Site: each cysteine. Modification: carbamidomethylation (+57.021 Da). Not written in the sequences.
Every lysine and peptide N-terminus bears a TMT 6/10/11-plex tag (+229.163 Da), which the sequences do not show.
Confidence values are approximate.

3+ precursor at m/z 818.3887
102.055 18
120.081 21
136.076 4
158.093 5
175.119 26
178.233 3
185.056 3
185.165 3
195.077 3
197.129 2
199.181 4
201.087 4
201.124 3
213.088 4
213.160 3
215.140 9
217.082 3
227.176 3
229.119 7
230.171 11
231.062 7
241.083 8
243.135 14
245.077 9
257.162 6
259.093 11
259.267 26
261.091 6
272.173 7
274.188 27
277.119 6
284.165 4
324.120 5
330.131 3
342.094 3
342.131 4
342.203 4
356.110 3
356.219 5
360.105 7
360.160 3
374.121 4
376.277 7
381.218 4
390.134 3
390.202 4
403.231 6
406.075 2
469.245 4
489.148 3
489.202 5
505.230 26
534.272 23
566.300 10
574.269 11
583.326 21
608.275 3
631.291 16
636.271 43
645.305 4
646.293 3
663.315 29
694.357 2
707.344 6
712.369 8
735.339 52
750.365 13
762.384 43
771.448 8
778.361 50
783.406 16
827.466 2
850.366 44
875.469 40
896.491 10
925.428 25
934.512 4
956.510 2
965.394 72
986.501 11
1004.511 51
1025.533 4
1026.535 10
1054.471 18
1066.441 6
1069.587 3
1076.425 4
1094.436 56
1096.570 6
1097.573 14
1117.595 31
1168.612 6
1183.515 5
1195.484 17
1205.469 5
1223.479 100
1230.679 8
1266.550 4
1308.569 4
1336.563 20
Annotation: 175.119 [y1 +R], 274.188 [y2 +V], 403.231 [y3 +E], 534.272 [y4 +M], 663.315 [y5 +E], 762.384 [y6 +V], 875.469 [y7 +L], 1004.511 [y8 +E], 1117.595 [y9 +L], 1230.679 [y10 +L], 390.202 [b1 +C], 505.230 [b2 +D], 636.271 [b3 +M], 735.339 [b4 +V], 850.366 [b5 +D], 965.394 [b6 +D], 1094.436 [b7 +E], 1223.479 [b8 +E], 1336.563 [b9 +L], 158.093 [y1-NH3], 257.162 [y2-NH3], 645.305 [y5-H2O], 646.293 [y5-NH3], 986.501 [y8-H2O], 1076.425 [b7-H2O], 1205.469 [b8-H2O], 608.275 [a3], 707.344 [a4], 1066.441 [a7], 1195.484 [a8], 1308.569 [a9], 185.165 [internal-LV-CO], 199.181 [internal-LL-CO], 201.124 [internal-VE-CO], 213.160 [internal-LV], 215.140 [internal-EL-CO], 217.082 [internal-DE-CO], 227.176 [internal-LL], 229.119 [internal-VE], 231.062 [internal-DD], 241.083 [internal-EE-H2O], 243.135 [internal-EL], 245.077 [internal-DE], 259.093 [internal-EE], 261.091 [internal-EM], 330.131 [internal-VDD], 342.094 [internal-DDE-H2O], 342.203 [internal-ELV], 356.110 [internal-DEE-H2O], 356.219 [internal-ELL], 360.105 [internal-DDE], 360.160 [internal-VEM], 374.121 [internal-DEE], 390.134 [internal-EME], 489.148 [internal-DDEE], 489.202 [internal-VEME], 102.055 [imm(E)], 230.171 [intact tag]
Possible identities: {"CDMVDDEELLELVEMEVR": 0.99}
Calculated monoisotopic mass: 2452.1375 Da
Mass error: +2.8 ppm
Explained intensity: 71%
From protein: Elongation factor Tu (tuf, P33166)
Location: 139-156
Species: Bacillus subtilis
Observed mass: 2452.144 Da

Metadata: Sampled organism(s): Bacillus subtilis PY79. Recorded for this sample: strain: PY79; material: mature spores; extract: high pH reversed-phase peptide fraction; fraction: 1. The sample was digested using trypsin. Spectrometer: Orbitrap Fusion.